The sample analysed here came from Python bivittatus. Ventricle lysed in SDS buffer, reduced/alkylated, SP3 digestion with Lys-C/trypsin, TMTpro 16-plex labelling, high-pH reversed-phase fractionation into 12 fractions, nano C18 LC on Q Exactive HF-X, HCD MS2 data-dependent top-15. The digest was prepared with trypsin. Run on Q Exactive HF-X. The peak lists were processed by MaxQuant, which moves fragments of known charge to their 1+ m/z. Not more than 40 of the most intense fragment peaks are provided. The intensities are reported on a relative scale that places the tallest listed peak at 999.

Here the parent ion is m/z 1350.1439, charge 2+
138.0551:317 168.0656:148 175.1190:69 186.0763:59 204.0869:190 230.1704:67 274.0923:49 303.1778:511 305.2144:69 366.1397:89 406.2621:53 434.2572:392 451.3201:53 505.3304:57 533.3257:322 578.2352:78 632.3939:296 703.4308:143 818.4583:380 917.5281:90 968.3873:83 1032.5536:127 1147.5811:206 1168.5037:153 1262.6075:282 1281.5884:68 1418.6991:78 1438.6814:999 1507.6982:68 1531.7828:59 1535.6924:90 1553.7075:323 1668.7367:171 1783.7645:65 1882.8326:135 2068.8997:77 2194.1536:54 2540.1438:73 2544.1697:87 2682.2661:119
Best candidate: (+304.21)-EVVADVDDN(+0.98)GVISLNFEC(+57.02)DQR
Confidence: 98%
Modifications: a TMTpro tag on the N-terminus, deamidation on N9 and carbamidomethylation on C18
Precursor mass error: +0.6 ppm
Explained intensity: 53%
Bond coverage: 15 of 20
Labelled peaks: 175.1190 y1; 303.1778 y2; 305.2144 intact tag; 406.2621 a1; 434.2572 b1; 505.3304 a2; 533.3257 b2; 578.2352 y4; 632.3939 b3; 703.4308 b4; 818.4583 b5; 917.5281 b6; 968.3873 y7; 1032.5536 b7; 1147.5811 b8; 1168.5037 y9; 1262.6075 b9; 1281.5884 y10; 1418.6991 b11; 1531.7828 b12; 1535.6924 y13-NH3